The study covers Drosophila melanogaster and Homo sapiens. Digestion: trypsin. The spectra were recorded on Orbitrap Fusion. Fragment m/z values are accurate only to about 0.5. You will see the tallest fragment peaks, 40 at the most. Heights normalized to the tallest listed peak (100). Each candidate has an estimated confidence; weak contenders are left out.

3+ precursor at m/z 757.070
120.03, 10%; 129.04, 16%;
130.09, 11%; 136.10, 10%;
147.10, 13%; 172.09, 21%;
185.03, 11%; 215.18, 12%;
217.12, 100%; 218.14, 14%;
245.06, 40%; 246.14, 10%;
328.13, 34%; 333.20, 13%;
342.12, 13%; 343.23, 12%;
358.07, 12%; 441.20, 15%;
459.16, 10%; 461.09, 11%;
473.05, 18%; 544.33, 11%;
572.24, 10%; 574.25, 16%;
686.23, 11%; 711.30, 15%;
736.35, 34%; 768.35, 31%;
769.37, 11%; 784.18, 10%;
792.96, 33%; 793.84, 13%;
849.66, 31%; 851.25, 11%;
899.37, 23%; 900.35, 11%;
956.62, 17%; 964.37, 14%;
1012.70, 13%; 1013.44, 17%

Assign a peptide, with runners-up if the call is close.
1. MLLDVLLTENDLMGHLQSVK (very strong)

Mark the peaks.
147.10 (y1), 333.20 (y3), 461.09 (y4), 574.25 (y5), 711.30 (y6), 768.35 (y7), 736.35 (y13++), 792.96 (y14++), 849.66 (y15++), 956.62 (y17++), 1013.44 (y18++), 245.06 (b2), 358.07 (b3), 473.05 (b4), 572.24 (b5), 129.04 (y1-H2O), 217.12 (a2), 686.23 (y12++ or b12++), 899.37 (y8 or b8), 769.37 (y7 13C)

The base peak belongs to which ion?
At m/z 217.12 the ion is a2, which denotes the first 2 residues (ML), charge 1+, minus CO.